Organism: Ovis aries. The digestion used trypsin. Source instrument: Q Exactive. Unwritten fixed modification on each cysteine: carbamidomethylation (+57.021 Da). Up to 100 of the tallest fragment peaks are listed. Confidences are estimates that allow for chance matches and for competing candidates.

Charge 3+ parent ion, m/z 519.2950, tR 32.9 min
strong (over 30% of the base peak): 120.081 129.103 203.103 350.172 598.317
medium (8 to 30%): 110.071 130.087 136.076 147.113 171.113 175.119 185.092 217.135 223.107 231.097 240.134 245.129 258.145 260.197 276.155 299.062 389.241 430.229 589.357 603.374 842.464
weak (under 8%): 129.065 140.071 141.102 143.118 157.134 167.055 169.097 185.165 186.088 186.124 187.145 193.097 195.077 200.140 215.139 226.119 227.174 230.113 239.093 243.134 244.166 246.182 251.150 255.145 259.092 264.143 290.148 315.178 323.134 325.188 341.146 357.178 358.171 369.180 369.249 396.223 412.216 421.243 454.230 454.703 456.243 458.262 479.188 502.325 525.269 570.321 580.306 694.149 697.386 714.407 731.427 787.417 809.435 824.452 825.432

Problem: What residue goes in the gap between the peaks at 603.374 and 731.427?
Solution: That is a gap of 128.053, so it matches glutamine (Q) (residue mass 128.059).

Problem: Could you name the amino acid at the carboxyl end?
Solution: It is lysine (K).

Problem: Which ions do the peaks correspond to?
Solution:
| m/z | ion |
|---|---|
| 129.10 | y1-H2O |
| 598.32 | b6 |
| 147.11 | y1 |
| 842.46 | y7-NH3 |
| 130.09 | y1-NH3 |
| 603.37 | y5 |
| 389.24 | y3 |
| 258.15 | y2-H2O |
| 276.16 | y2 |
| 430.23 | b4 |
| 714.41 | y6-NH3 |
| 697.39 | b7 |
| 580.31 | b6-H2O |
| 570.32 | a6 |
| 825.43 | b8 |
| 421.24 | y7-H2O++ |
| 396.22 | int. PAVQ |
| 731.43 | y6 |
| 502.33 | y4 |
| 412.22 | b4-H2O |
| 264.14 | b5++ |
| 358.17 | int. QQT |

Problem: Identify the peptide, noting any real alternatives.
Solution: TKAEPAVQQTLLEK
Est. probability: 0.99
Next best: none

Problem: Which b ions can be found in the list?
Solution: b4, b5, b6, b7 and b8.

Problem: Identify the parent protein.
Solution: Uncharacterized protein (CD99, A0AC11E3S2), residues 225 to 238; it is shared, with other genes numbering 1.